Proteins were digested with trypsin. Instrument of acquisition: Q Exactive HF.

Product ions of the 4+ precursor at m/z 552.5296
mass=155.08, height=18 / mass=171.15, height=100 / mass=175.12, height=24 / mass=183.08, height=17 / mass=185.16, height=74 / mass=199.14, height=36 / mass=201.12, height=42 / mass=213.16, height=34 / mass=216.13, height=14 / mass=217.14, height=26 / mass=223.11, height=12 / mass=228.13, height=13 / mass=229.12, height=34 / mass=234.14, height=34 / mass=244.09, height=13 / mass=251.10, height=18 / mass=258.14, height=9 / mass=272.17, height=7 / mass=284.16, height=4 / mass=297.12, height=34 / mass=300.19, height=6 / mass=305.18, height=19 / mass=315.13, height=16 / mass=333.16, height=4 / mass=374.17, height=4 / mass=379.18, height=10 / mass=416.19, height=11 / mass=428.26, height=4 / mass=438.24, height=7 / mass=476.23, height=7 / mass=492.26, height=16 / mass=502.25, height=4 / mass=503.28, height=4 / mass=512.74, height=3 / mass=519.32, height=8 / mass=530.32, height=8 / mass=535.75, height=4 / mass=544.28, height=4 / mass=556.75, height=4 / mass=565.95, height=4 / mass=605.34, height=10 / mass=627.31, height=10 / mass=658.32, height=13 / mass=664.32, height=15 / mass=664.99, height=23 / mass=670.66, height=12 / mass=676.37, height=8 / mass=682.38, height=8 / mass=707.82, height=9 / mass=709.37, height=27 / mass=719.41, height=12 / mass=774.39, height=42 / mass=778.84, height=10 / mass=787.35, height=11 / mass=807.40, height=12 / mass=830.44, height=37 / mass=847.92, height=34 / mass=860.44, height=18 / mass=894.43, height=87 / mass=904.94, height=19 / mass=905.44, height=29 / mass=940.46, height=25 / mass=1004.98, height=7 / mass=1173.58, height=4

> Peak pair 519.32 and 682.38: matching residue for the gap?
Delta = 163.06; match: tyrosine (Y) (residue mass 163.06).

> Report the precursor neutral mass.
2206.089 Da, obtained as 4 × (m/z − 1.00728).

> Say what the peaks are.
y2 +SK = 234.14; y3 +A = 305.18; y5 +TL = 519.32; y6 +Y = 682.38; y10 = 1173.58; y13++ +MSR = 774.39; y14++ +F = 847.92; y15++ +N = 904.94; y16++ +A = 940.46; y16+++ = 627.31; y17++ +E = 1004.98; b2 +VV = 199.14; y2-H2O = 216.13; y4-NH3++ = 201.12; a2 = 171.15; a3 = 300.19; int(EAN-H2O) = 297.12; int(EAN) = 315.13; int(ANF) = 333.16; y15++ iso1 = 905.44

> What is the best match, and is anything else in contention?
VVEANFMSRPHQEYTLASK
Confidence: firm
Also possible: -

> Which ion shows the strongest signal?
At m/z 171.15: a2, corresponding to the first 2 residues (VV), charge 1+, minus CO.

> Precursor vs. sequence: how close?
A theoretical m/z of 552.5283 puts the error at +2.4 ppm.

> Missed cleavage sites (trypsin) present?
It has none.